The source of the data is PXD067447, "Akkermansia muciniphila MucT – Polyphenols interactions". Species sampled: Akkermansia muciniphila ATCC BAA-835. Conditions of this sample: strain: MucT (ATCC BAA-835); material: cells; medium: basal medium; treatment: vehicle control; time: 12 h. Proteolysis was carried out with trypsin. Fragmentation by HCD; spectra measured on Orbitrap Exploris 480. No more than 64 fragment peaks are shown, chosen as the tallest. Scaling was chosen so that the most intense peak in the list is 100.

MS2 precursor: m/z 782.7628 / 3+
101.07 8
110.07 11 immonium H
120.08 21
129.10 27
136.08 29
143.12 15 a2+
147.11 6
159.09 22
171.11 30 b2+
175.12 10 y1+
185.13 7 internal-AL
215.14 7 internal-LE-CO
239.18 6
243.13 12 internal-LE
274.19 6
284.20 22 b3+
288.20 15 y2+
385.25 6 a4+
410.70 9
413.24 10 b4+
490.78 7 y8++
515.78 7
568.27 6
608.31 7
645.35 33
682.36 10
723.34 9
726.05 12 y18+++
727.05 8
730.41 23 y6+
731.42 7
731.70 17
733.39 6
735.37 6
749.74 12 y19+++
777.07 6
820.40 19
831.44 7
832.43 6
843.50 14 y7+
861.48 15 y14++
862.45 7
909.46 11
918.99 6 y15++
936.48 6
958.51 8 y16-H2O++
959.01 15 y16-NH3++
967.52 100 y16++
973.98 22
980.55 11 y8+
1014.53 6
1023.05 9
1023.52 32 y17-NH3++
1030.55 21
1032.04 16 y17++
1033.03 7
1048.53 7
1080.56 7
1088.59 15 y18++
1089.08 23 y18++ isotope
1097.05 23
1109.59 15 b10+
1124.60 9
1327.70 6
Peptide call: VALEPDNKELKEHLAELELR
Confidence: near certain, 99%
Other candidates: none close
Formula: C103H172N28O34 | Calculated mass: 2345.2591 Da | Precursor mass error: +3.2 ppm | Share of listed intensity explained: 52% | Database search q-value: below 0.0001 | Protein: RNA polymerase sigma factor SigA (sigA, B2UM02) | Residues: 403-422 | Observed mass: 2345.267 Da | Order not shown by the fragments: N7-L10, K11-E12, A15-E18